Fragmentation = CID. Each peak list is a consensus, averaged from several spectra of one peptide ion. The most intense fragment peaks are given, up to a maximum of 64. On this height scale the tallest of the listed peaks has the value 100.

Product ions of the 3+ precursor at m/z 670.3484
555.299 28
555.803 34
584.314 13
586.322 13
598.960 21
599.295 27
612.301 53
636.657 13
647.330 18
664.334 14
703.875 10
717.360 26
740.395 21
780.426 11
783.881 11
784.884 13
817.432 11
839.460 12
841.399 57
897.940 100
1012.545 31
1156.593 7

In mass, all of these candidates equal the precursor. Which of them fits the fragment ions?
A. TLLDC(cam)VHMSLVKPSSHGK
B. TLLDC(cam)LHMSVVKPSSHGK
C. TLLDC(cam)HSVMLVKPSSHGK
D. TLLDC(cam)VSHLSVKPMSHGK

B, sequence TLLDC(cam)LHMSVVKPSSHGK.

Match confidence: confident
Peak assignments: [(612.301, "y6"), (740.395, "y7"), (839.460, "y8"), (1156.593, "y11"), (647.330, "y12^2"), (703.875, "y13^2"), (783.881, "y14^2"), (841.399, "y15^2"), (897.940, "y16^2"), (598.960, "y16^3"), (636.657, "y17^3"), (664.334, "p-18^3"), (599.295, "y16^3 isotope")]